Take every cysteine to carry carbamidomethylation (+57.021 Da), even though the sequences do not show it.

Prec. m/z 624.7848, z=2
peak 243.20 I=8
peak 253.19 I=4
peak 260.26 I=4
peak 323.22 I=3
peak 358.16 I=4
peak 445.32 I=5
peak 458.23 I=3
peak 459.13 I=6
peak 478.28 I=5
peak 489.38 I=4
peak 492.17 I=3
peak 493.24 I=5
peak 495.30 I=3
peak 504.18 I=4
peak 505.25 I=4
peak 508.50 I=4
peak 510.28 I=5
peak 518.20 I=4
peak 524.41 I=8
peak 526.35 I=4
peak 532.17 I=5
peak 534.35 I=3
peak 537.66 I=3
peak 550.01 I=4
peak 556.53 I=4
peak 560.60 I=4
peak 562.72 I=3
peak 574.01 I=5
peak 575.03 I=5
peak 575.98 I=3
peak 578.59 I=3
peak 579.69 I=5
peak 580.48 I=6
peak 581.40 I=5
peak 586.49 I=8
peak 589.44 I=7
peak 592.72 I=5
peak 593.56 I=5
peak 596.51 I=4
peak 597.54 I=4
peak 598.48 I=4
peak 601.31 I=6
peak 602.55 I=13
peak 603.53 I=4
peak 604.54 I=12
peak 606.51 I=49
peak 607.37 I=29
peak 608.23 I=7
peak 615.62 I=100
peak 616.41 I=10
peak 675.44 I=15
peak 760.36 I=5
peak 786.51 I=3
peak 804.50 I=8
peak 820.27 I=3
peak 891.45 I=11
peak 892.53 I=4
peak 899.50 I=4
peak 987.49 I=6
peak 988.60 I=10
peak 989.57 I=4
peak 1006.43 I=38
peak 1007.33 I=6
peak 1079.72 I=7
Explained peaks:
| m/z | ion |
|---|---|
| 489.38 | y4 |
| 604.54 | y5 |
| 675.44 | y6 |
| 804.50 | y7 |
| 891.45 | y8 |
| 1006.43 | y9 |
| 243.20 | b2 |
| 445.32 | b4 |
| 760.36 | b7 |
| 987.49 | b9 |
| 586.49 | y5-H2O |
| 786.51 | y7-H2O |
| 988.60 | y9-H2O |
| 615.62 | parent-H2O^2 |
| 892.53 | y8+i |
| 1007.33 | y9+i |
Call: LEDSEADLNDK (99%)
Mods: none | Elemental formula: C50H81N13O24 | Theoretical neutral mass: 1247.5517 Da | Precursor error: +2.6 ppm | Matched intensity: 45% | Backbone bonds with an ion: 7 of 10 | Source protein: Peptidoglycan DL-endopeptidase CwlO (cwlO, P40767) | Measured neutral mass: 1247.555 Da | Stretches of unproven order: L1-E2, L8-N9, D10-K11

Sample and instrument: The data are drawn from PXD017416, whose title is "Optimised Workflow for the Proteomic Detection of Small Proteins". The analysed material came from Bacillus subtilis subsp. subtilis str. 168. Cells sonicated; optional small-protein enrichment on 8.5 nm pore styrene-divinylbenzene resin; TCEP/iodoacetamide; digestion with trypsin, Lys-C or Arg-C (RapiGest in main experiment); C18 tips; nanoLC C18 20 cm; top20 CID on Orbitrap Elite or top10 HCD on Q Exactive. Peptides were generated by digestion with trypsin. Note that fragmentation was by CID. Expect fragment mass errors of up to 0.5 m/z.